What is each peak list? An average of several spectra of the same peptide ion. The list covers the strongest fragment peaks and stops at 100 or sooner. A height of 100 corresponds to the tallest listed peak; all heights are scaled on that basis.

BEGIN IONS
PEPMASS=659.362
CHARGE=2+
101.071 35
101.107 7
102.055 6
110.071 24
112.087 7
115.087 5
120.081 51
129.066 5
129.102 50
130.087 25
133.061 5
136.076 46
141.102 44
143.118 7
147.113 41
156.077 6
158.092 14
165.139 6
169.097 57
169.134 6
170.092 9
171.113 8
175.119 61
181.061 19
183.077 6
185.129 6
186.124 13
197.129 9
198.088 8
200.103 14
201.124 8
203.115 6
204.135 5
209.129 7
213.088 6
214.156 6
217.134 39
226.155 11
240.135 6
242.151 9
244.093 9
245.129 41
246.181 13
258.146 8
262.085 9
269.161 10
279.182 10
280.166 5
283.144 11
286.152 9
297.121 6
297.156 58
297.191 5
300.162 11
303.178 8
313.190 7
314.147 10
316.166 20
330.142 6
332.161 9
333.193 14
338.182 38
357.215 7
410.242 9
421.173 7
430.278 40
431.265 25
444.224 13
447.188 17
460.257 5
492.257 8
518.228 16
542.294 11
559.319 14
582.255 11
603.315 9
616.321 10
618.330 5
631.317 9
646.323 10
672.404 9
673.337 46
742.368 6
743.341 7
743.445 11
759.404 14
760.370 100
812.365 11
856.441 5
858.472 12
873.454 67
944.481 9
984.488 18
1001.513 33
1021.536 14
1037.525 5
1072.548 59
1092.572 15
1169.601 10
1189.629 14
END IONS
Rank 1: KPAYDALQGQVK
Reliability: 0.99
Modifications: none
Chemical formula: C59H96N16O18
Calculated mass: 1316.7089 Da
Share of listed intensity explained: 33%
From protein: 5-methyltetrahydropteroyltriglutamate--homocysteine methyltransferase (metE, P25665)
Location: 226-237
Protein's organism: Escherichia coli
Order not fixed by the main ion series: none
Annotated peaks: immonium Q at 101.071, a(1) at 101.107, y(1)-H2O at 129.102, y(1)-NH3 at 130.087, immonium Y at 136.076, y(1) at 147.113, b(2)-NH3 at 209.129, b(2) at 226.155, y(2) at 246.181, b(3)-H2O at 279.182, b(3)-NH3 at 280.166, b(3) at 297.191, internal-ALQ at 313.190, internal-QGQ at 314.147, internal-PAY at 332.161, y(3)-NH3 at 357.215, internal-AYDA at 421.173, y(4) at 431.265, internal-PAYD at 447.188, b(4) at 460.257, internal-PAYDA at 518.228, y(5)-NH3 at 542.294, y(5) at 559.319, a(6) at 618.330, internal-PAYDAL at 631.317, b(6) at 646.323, y(6) at 672.404, b(7)-NH3 at 742.368, y(7) at 743.445, b(7) at 759.404, y(8) at 858.472, b(9) at 944.481, y(9) at 1021.536, b(10) at 1072.548, y(10) at 1092.572, y(11) at 1189.629

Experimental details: Sample from Escherichia coli. Fragmentation method: HCD.